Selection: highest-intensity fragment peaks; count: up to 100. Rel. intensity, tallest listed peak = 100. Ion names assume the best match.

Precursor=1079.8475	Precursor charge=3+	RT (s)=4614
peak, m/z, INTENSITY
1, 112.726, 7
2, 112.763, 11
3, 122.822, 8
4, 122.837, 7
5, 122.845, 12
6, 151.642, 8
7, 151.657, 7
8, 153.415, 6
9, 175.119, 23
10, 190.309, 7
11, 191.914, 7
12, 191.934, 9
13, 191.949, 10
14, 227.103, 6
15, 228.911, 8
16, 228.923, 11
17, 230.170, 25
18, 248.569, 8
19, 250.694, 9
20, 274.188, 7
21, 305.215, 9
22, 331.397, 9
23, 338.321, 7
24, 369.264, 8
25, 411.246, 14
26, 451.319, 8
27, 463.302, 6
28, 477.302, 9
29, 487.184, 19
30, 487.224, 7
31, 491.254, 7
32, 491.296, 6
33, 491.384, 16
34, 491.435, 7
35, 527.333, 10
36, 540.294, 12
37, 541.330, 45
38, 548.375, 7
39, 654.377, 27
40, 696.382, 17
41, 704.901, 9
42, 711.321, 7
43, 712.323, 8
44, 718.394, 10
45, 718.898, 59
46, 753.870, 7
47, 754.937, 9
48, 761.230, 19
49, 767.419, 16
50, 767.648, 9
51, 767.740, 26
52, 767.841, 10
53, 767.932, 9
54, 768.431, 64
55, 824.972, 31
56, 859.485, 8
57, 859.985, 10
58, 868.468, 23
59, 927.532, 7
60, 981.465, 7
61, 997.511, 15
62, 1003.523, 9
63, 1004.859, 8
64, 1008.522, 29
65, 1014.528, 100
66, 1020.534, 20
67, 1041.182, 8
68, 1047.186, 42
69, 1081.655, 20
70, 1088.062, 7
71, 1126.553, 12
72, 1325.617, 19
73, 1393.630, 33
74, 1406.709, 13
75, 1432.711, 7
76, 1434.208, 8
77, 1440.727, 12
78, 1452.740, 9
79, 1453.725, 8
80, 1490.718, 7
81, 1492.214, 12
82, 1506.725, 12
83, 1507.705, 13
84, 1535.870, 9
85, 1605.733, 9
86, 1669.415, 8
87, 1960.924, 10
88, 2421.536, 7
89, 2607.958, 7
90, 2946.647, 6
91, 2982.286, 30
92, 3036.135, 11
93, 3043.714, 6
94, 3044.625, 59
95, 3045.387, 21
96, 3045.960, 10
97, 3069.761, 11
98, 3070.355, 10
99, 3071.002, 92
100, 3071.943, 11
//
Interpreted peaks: 768.431 = b8^2, 718.898 = b7^2, 541.330 = b4^2, 1047.186 = prec-98^3, 824.972 = b9^2, 654.377 = b6^2, 175.119 = y1, 868.468 = y8, 3045.387 = b21-18, 1081.655 = b4, 696.382 = y6, 767.419 = y7, 997.511 = y9, 411.246 = y3, 1126.553 = y10, 540.294 = y4, 859.985 = b10-98^2+i, 305.215 = tag ion, 1535.870 = b8, 477.302 = b3^2, 859.485 = b10-98^2, 369.264 = b1^2, 274.188 = y2
Best hit: [+304.2071]-K[+304.2071]SEQPEEVLS[+79.9663]S[+79.9663]EEETAGVEHVR - 99%
PTMs: a TMTpro tag on the N-terminus, a TMTpro tag on K1, phosphorylation on S10 and phosphorylation on S11; Elemental formula: C118[13C]14H217N31[15N]4O54P2; Theoretical neutral mass: 3236.5136 Da; Mass error: +2.2 ppm; Backbone bonds with an ion: 16 of 21; Taxon: Mus musculus

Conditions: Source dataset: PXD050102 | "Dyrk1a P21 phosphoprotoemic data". The sample was obtained from Mus musculus. Whole brains snap-frozen, trypsin-digested, fractionated by solid-phase extraction; phosphopeptides enriched by site-specific antibody immunoaffinity (protein A beads); LC-MS/MS on Orbitrap Fusion. The proteins underwent trypsin digestion. Tandem mass spectra were obtained on Orbitrap Fusion by means of HCD fragmentation.